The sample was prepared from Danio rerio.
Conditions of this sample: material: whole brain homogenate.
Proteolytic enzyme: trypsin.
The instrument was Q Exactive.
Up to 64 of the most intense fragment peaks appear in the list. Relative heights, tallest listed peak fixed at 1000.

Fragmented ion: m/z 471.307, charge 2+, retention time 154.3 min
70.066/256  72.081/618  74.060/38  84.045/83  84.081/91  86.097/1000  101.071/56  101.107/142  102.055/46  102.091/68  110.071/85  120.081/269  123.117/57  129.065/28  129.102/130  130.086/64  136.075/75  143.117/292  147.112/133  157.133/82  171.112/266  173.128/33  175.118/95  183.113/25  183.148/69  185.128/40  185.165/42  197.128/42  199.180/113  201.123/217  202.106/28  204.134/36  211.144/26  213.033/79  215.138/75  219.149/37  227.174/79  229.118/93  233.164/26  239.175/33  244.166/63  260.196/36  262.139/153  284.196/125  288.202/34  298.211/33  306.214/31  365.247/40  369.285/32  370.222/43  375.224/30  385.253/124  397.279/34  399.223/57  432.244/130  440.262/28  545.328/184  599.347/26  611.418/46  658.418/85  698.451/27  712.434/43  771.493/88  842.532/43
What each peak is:
* 86.097 = L/I immonium
* 72.081 = V immonium
* 143.117 = a2
* 171.112 = b2
* 201.123 = int. ID-CO
* 545.328 = y5
* 262.139 = y2
* 101.107 = K immonium
* 147.112 = y1
* 432.244 = y4
* 129.102 = y1-H2O
* 284.196 = b3
* 199.180 = int. LI-CO
* 229.118 = int. ID
* 84.081 = K-NH3 immonium
* 771.493 = y7
* 658.418 = y6
* 157.133 = int. AL-CO
* 227.174 = int. LI
* 130.086 = y1-NH3
* 399.223 = int. LGID
* 842.532 = y8
* 185.128 = int. AL
* 397.279 = b4
* 298.211 = int. ALI
* 369.285 = a4
* 375.224 = y3
Possible sequences:
  VALILGIDK - 99%
Monoisotopic mass: 940.5957 Da; Share of listed intensity explained: 66%; Protein: Zinc finger protein 318 isoform X1 (znf318, A0AC58H3P5); Residues whose order the peaks leave open: none